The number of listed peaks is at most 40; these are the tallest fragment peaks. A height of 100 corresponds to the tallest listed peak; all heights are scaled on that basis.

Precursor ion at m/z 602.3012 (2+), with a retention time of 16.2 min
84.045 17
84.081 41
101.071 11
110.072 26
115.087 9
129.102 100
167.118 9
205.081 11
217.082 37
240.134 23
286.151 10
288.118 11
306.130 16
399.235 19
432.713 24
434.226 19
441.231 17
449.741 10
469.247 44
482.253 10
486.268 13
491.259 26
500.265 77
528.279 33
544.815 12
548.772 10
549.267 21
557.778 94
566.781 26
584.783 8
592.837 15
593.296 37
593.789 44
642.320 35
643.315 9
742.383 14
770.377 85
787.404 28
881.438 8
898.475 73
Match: REIENQKTDA
Posterior probability: 99%
Also possible: none close
Modified residues: none | Error: -1.1 ppm | Explained intensity: 68% | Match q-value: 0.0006 | Measured neutral mass: 1202.588 Da | Residues the ladder does not order: R1-E2
Explained peaks:
Imm-E-H2O: 84.045
Imm-K-NH3: 84.081
Imm-Q: 101.071
y2+: 205.081
internal-TD: 217.082
b2+: 286.151
y3-H2O+: 288.118
y3+: 306.130
b3+: 399.235
y4+: 434.226
b7-NH3++: 441.231
b7++: 449.741
b8-H2O++: 491.259
b8++: 500.265
b4+: 528.279
b9-H2O++: 548.772
b9-NH3++: 549.267
b9++: 557.778
parent-H2O++: 593.296
parent-NH3++: 593.789
b5+: 642.320
a6+: 742.383
b6+: 770.377
b7-NH3+: 881.438
b7+: 898.475

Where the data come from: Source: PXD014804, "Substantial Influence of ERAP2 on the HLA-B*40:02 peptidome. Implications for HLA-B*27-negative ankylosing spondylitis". The sample comes from Homo sapiens. Conditions of this sample: strain: HMy2.C1R transfected with HLA-B*40:02; material: B lymphoblastoid cells; extract: HLA class I-bound peptides (W6/32 immunoaffinity, acid elution). The peptides were not produced by a protease digestion step. The spectra come from Q Exactive, and fragmentation was by HCD.